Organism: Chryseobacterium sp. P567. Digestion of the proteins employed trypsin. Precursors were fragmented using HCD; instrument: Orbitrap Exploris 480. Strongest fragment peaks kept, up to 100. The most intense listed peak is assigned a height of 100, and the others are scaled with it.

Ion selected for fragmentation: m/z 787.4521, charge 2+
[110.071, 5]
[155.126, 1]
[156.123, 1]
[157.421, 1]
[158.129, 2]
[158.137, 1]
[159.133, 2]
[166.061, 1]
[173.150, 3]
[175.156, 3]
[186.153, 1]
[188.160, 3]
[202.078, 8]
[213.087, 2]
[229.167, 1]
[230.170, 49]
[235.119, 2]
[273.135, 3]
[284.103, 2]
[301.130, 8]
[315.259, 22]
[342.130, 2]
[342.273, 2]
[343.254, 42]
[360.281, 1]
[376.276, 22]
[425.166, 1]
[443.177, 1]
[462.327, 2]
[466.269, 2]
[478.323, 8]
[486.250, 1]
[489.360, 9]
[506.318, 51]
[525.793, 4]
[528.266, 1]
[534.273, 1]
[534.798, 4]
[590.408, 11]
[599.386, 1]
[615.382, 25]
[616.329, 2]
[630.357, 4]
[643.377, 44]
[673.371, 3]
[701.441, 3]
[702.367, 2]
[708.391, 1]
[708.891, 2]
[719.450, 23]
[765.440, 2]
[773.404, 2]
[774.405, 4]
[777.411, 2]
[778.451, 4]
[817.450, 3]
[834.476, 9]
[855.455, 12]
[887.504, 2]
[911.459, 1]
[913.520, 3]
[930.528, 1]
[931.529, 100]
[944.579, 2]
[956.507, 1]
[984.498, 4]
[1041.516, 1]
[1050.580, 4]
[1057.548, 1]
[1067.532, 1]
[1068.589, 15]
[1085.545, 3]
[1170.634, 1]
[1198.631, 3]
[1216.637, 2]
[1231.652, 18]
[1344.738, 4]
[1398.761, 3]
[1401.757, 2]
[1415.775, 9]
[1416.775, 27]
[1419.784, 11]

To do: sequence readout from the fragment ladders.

Precursor: m/z 787.4521; charge: 2+; neutral mass: 1572.890 Da.

y series, read from the C-terminus, starting from water plus a proton (19.018):
y1 376.276: +357.258 = K(+229.16)
y2 489.360: +113.084 = L/I
y3 590.408: +101.048 = T
y4 719.450: +129.042 = E
y5 834.476: +115.026 = D
y6 931.529: +97.053 = P
y7 1068.589: +137.060 = H
y8 1231.652: +163.063 = Y
Between the last y ion and the whole peptide (MH+): 342.24 = L/I with the terminal +229.16

Stepping through the b ions from the N-terminus, beginning from a proton (1.007):
b1 343.254: +342.247 = L/I with the terminal +229.16
b2 506.318: +163.064 = Y
b3 643.377: +137.059 = H
b5 855.455: +212.078 = a gap consistent with D + P
b6 984.498: +129.043 = E
b7 1085.545: +101.047 = T
b8 1198.631: +113.086 = L/I
The gap from the last b ion to the whole peptide (MH+, less water) is 357.26, which corresponds to K(+229.16)

The spectrum matches (+229.16)-IYHPDETLK(+229.16), whose calculated mass is 1572.892 Da. These steps cannot tell L from I.

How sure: secure
Assigned peaks:
110.071	imm. H
213.087	int PD
230.170	whole tag
235.119	int HP
273.135	int YH-CO
301.130	int YH
315.259	a1
342.130	int PDE
343.254	b1
376.276	y1
443.177	int PDET
466.269	y6++
478.323	a2
489.360	y2
506.318	b2
525.793	y7-H2O++
534.273	b7-H2O++
534.798	y7++
590.408	y3
615.382	a3
616.329	y8++
643.377	b3
701.441	y4-H2O
719.450	y4
778.451	precursor-H2O++
817.450	y5-NH3
834.476	y5
855.455	b5
913.520	y6-H2O
931.529	y6
956.507	a6
984.498	b6
1050.580	y7-H2O
1057.548	a7
1067.532	b7-H2O
1068.589	y7
1085.545	b7
1170.634	a8
1198.631	b8
1231.652	y8